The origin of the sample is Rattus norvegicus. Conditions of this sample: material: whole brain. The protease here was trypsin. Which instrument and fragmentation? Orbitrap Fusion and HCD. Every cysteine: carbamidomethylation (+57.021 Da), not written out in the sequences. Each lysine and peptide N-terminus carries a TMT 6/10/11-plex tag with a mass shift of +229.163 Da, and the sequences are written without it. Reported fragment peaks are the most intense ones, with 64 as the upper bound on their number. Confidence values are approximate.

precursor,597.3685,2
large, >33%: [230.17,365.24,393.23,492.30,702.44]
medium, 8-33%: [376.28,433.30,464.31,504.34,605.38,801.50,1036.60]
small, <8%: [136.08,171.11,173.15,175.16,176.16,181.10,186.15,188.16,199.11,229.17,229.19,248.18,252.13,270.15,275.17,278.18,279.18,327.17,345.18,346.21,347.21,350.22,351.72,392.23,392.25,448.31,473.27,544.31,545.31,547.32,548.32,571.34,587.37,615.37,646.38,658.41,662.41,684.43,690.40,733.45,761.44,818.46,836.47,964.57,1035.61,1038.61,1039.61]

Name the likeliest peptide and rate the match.
1. YVPTAGK (prob. 0.99)

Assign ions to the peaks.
[(136.08, "immonium Y"), (171.11, "PT-CO internal"), (181.10, "PT-H2O internal"), (199.11, "PT internal"), (230.17, "tag ion"), (252.13, "PTA-H2O internal"), (270.15, "PTA internal"), (327.17, "PTAG internal"), (351.72, "y5++"), (365.24, "a1+"), (376.28, "y1+"), (392.25, "y6-H2O++"), (393.23, "b1+"), (433.30, "y2+"), (464.31, "a2+"), (492.30, "b2+"), (504.34, "y3+"), (571.34, "b3-H2O+"), (587.37, "y4-H2O+"), (605.38, "y4+"), (662.41, "a4+"), (684.43, "y5-H2O+"), (690.40, "b4+"), (702.44, "y5+"), (733.45, "a5+"), (761.44, "b5+"), (801.50, "y6+"), (818.46, "b6+")]

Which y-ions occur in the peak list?
y1, y2, y3, y4, y5 and y6.

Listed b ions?
b1, b2, b4, b5 and b6.

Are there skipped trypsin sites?
None.